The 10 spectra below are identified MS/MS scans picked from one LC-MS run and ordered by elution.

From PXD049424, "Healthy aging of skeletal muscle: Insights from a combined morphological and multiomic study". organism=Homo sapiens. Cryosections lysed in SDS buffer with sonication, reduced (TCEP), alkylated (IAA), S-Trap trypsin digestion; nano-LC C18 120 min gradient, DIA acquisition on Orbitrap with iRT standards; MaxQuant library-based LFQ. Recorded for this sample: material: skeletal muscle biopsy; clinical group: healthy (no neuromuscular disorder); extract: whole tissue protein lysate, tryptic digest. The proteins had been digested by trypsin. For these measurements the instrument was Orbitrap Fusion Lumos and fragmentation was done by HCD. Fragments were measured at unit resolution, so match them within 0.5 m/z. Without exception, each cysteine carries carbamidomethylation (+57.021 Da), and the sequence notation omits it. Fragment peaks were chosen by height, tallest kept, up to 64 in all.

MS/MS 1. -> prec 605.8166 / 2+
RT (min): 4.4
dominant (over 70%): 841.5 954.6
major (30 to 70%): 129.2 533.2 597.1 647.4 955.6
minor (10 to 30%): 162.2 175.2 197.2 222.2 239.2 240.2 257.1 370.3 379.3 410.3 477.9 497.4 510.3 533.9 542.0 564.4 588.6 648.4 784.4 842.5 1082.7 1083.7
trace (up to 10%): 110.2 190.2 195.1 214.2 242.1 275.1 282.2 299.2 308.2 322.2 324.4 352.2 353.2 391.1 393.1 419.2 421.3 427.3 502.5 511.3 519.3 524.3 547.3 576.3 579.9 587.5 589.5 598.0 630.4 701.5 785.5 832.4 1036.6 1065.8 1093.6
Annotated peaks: 175.2 (y1), 322.2 (y2), 379.3 (y3), 510.3 (y4), 647.4 (y5), 324.4 (y5²⁺), 784.4 (y6), 841.5 (y7), 421.3 (y7²⁺), 954.6 (y8), 477.9 (y8²⁺), 1082.7 (y9), 542.0 (y9²⁺), 257.1 (b2), 370.3 (b3), 427.3 (b4), 564.4 (b5), 701.5 (b6), 832.4 (b7), 1036.6 (b9), 630.4 (y5-NH3), 239.2 (b2-H2O), 240.2 (b2-NH3), 352.2 (b3-H2O), 410.3 (b4-NH3), 547.3 (b5-NH3), 597.1 (precursor-H2O²⁺), 110.2 (imm H), 511.3 (y4 M+1), 648.4 (y5 M+1), 785.5 (y6 M+1), 842.5 (y7 M+1), 955.6 (y8 M+1), 1083.7 (y9 M+1)
ID: KQLGHHMGFR (very high)
Modified residues: none
Mass error: -0.2 ppm
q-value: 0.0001
Protein match: Nebulin (NEB, P20929)

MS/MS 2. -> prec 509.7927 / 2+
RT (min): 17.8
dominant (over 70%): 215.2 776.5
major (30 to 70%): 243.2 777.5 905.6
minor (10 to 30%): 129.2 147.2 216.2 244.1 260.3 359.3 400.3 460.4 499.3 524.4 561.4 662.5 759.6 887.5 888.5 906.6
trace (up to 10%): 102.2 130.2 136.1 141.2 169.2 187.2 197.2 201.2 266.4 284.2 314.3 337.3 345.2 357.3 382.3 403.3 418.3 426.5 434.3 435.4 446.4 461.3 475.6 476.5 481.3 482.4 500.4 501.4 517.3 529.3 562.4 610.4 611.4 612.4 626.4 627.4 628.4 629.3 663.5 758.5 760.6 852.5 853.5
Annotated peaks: 147.2 (y1), 260.3 (y2), 359.3 (y3), 460.4 (y4), 561.4 (y5), 662.5 (y6), 776.5 (y7), 905.6 (y8), 243.2 (b2), 357.3 (b3), 129.2 (y1-H2O), 758.5 (y7-H2O), 887.5 (y8-H2O), 888.5 (y8-NH3), 215.2 (a2), 759.6 (b7 or y7-NH3), 461.3 (y4 M+1), 562.4 (y5 M+1), 663.5 (y6 M+1), 777.5 (y7 M+1), 906.6 (y8 M+1)
ID: IENTTTVLK (very high)
Modified residues: none
Mass error: +0.2 ppm
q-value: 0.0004
Protein match: Titin (TTN, Q8WZ42)

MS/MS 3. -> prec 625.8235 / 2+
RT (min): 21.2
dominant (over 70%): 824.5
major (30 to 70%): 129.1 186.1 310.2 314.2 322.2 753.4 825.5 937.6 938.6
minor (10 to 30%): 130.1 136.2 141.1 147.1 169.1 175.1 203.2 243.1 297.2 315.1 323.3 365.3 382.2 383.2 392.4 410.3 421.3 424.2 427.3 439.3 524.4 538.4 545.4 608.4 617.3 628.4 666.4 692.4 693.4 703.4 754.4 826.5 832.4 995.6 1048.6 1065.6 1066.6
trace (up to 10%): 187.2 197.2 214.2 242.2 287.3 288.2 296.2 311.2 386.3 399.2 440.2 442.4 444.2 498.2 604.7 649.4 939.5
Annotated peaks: 147.1 (y1), 310.2 (y2), 439.3 (y3), 538.4 (y4), 666.4 (y5), 753.4 (y6), 824.5 (y7), 937.6 (y8), 1065.6 (y9), 186.1 (b2), 314.2 (b3), 427.3 (b4), 129.1 (y1-H2O), 421.3 (y3-H2O), 649.4 (y5-NH3), 1048.6 (y9-NH3), 169.1 (b2-NH3), 296.2 (b3-H2O), 297.2 (b3-NH3), 410.3 (b4-NH3), 399.2 (a4), 136.2 (imm Y), 440.2 (y3 M+1), 825.5 (y7 M+1), 938.6 (y8 M+1), 1066.6 (y9 M+1)
ID: ANQLASQVEYK (very high)
Modified residues: none
Mass error: +1.7 ppm
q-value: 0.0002
Protein match: Nebulin-related-anchoring protein (NRAP, Q86VF7)

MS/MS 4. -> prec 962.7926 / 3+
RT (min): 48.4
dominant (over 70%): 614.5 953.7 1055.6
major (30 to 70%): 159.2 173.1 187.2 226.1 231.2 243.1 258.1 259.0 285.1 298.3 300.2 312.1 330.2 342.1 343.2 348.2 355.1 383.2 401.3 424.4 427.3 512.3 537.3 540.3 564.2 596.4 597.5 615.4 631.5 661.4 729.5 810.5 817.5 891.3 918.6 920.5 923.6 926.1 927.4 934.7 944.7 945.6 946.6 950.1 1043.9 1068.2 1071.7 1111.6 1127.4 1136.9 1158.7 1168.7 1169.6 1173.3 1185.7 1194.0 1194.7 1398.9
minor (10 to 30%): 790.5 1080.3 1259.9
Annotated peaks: 614.5 (y5), 729.5 (y6), 1071.7 (y9), 1043.9 (y19²⁺), 1194.0 (y22²⁺), 259.0 (b2), 330.2 (b3), 401.3 (b4), 1185.7 (b23²⁺), 790.5 (y22-H2O³⁺), 231.2 (a2), 1158.7 (b12 or y21²⁺), 615.4 (y5 M+1)
ID: EEAAVATEAASQNGEDLENLDDPEKLK (high)
Modified residues: none
Mass error: +5.0 ppm
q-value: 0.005
Protein match: C->U-editing enzyme APOBEC-2 (APOBEC2, Q9Y235)

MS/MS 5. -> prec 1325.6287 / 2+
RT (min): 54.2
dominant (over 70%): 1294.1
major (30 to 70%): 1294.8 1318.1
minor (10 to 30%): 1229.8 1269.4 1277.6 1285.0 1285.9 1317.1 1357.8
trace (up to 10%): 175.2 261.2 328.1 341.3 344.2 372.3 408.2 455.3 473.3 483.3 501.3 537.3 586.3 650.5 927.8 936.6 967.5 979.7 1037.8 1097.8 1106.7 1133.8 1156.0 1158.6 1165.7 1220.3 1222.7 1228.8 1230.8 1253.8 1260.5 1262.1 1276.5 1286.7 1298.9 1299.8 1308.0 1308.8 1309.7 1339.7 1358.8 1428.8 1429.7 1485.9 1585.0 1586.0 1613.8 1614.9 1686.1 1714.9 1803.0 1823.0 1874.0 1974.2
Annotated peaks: 261.2 (y2), 408.2 (y3), 537.3 (y4), 650.5 (y5), 936.6 (y8), 1037.8 (y9), 1165.7 (y11), 1222.7 (y12), 1294.1 (y13), 372.3 (b3), 501.3 (b4), 1228.8 (b10), 1357.8 (b11), 1428.8 (b12), 1485.9 (b13), 1613.8 (b15), 1714.9 (b16), 1803.0 (y17-H2O), 483.3 (b4-H2O), 1339.7 (b11-H2O), 344.2 (a3), 473.3 (a4), 586.3 (a5), 1586.0 (a15), 1317.1 (precursor-H2O²⁺), 1358.8 (b11 M+1), 1429.7 (b12 M+1), 1614.9 (b15 M+1)
ID: ELEEISERLEEAGGATSAQIEM[+15.9949]NK (very high)
Modified residues: oxidation on M22
Mass error: -0.4 ppm
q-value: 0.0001

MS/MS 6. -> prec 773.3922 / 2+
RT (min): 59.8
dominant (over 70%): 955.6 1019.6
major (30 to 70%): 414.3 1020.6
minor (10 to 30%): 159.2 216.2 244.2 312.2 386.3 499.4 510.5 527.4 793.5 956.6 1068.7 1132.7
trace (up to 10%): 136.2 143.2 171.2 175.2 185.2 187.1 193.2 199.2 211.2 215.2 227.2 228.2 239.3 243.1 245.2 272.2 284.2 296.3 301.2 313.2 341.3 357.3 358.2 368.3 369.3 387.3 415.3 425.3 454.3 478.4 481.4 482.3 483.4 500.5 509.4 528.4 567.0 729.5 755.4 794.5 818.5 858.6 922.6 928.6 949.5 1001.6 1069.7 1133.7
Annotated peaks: 175.2 (y1), 793.5 (y7), 922.6 (y8), 1019.6 (y9), 510.5 (y9²⁺), 1132.7 (y10), 567.0 (y10²⁺), 171.2 (b2), 228.2 (b3), 414.3 (b4), 527.4 (b5), 1001.6 (y9-H2O), 509.4 (b5-H2O), 143.2 (a2), 386.3 (a4), 499.4 (a5), 159.2 (imm W), 415.3 (b4 M+1), 528.4 (b5 M+1), 794.5 (y7 M+1), 1020.6 (y9 M+1), 1133.7 (y10 M+1)
ID: GIGWLPEGSVEVM[+15.9949]R (very high)
Modified residues: oxidation on M13
Mass error: +2.7 ppm
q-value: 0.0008
Protein match: Nebulin (NEB, P20929)

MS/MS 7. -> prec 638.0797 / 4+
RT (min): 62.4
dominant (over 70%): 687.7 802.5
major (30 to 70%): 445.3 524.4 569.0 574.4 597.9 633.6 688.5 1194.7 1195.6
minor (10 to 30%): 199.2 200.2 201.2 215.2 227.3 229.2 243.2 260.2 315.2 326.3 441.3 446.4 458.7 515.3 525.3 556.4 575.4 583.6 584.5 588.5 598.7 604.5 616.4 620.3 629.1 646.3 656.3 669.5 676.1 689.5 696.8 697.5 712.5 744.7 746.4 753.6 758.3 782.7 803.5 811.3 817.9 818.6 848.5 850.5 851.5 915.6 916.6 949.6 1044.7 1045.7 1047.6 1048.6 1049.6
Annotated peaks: 260.2 (y2), 445.3 (y4), 574.4 (y5), 687.7 (y6), 802.5 (y7), 915.6 (y8), 1044.7 (y9), 1047.6 (b9), 524.4 (b9²⁺), 1194.7 (b10), 597.9 (b10²⁺), 646.3 (b11²⁺), 753.6 (b13²⁺), 556.4 (y5-H2O), 669.5 (y6-H2O or y12-H2O²⁺), 817.9 (y14²⁺ or b14²⁺), 633.6 (precursor-H2O⁴⁺), 446.4 (y4 M+1), 575.4 (y5 M+1), 803.5 (y7 M+1), 1045.7 (y9 M+1), 1195.6 (b10 M+1)
ID: NLAHQHQSMFPTLEIDIEGQLK (very high)
Modified residues: none
Mass error: +6.0 ppm
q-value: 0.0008
Protein match: Adenylosuccinate synthetase isozyme 1 (ADSS1, Q8N142)

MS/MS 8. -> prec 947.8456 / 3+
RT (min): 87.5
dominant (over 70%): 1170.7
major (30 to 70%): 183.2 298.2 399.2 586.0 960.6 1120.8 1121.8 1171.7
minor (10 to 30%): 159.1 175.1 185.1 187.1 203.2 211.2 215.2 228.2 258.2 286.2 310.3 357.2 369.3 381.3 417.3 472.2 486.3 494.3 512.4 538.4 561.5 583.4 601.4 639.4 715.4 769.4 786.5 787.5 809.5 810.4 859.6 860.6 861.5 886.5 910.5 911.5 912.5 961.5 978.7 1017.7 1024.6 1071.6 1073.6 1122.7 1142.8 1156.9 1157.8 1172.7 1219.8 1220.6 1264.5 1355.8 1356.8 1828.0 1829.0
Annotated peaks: 310.3 (y2), 538.4 (y4), 639.4 (y5), 859.6 (y7), 960.6 (y8), 1073.6 (y9), 1170.7 (y10), 586.0 (y10²⁺), 1355.8 (y13), 1828.0 (y17), 978.7 (y18²⁺), 1120.8 (y20²⁺), 1156.9 (y21²⁺), 203.2 (b2), 417.3 (b4), 601.4 (b6), 886.5 (b8), 185.1 (b2-H2O), 298.2 (b3-H2O), 512.4 (b5-H2O), 583.4 (b6-H2O), 769.4 (b7-H2O), 175.1 (a2), 809.5 (y15²⁺ or y22³⁺), 159.1 (imm W), 860.6 (y7 M+1), 961.5 (y8 M+1), 1171.7 (y10 M+1), 1356.8 (y13 M+1)
ID: TTITIAWVKPLFDGGAPITGYTVEYK (very high)
Modified residues: none
Mass error: +5.3 ppm
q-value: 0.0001
Protein match: Titin (TTN, Q8WZ42)

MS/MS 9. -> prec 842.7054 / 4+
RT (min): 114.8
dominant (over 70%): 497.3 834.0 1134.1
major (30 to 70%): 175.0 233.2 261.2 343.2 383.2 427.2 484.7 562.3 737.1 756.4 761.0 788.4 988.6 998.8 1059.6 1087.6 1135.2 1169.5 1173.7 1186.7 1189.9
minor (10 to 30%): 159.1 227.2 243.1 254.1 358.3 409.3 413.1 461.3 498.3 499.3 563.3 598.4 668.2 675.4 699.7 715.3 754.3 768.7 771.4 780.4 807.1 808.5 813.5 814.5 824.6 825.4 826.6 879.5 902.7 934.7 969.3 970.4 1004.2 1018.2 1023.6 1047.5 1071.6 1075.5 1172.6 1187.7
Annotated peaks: 461.3 (y3), 562.3 (y4), 675.4 (y5), 788.4 (y6), 1071.6 (y9), 814.5 (y15²⁺), 754.3 (b7), 1087.6 (b9), 1186.7 (b10), 756.4 (b13²⁺), 807.1 (b14²⁺), 998.8 (b18²⁺), 771.4 (y6-NH3), 159.1 (imm W), 1187.7 (b10 M+1)
ID: LGMAPFHFWVPEVTQGTPLTSGLLLLTWQK (high)
Modified residues: none
Mass error: +2.6 ppm
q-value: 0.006
Protein match: NADH-ubiquinone oxidoreductase chain 2 (MT-ND2, P03891)

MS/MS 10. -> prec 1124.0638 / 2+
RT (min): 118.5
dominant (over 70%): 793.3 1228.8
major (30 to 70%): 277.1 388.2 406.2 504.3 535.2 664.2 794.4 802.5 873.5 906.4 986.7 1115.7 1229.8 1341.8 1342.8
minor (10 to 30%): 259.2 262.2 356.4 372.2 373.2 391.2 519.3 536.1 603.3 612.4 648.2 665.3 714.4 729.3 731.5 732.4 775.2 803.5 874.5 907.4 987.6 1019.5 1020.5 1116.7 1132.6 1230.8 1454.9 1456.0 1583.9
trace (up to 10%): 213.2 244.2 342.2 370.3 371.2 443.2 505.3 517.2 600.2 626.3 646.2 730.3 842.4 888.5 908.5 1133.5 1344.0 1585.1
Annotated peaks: 262.2 (y2), 391.2 (y3), 504.3 (y4), 603.3 (y5), 731.5 (y6), 802.5 (y7), 873.5 (y8), 986.7 (y9), 1228.8 (y11), 1341.8 (y12), 1454.9 (y13), 1583.9 (y14), 259.2 (b2), 388.2 (b3), 535.2 (b4), 664.2 (b5), 793.3 (b6), 906.4 (b7), 1019.5 (b8), 1132.6 (b9), 244.2 (y2-H2O), 373.2 (y3-H2O), 714.4 (y6-NH3), 370.3 (b3-H2O), 371.2 (b3-NH3), 517.2 (b4-H2O), 646.2 (b5-H2O), 775.2 (b6-H2O), 888.5 (b7-H2O), 505.3 (y4 M+1), 536.1 (b4 M+1), 665.3 (b5 M+1), 794.4 (b6 M+1), 803.5 (y7 M+1), 874.5 (y8 M+1), 907.4 (b7 M+1), 987.6 (y9 M+1), 1020.5 (b8 M+1), 1133.5 (b9 M+1), 1229.8 (y11 M+1), 1342.8 (y12 M+1), 1456.0 (y13 M+1), 1585.1 (y14 M+1)
ID: [-17.0265]-QFEM[+15.9949]EELILELAAQVLEDK (very high)
Modified residues: cyclisation to pyroglutamate on the N-terminus and oxidation on M4
Mass error: +4.6 ppm
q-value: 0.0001
Protein match: Calsequestrin-1 (CASQ1, P31415)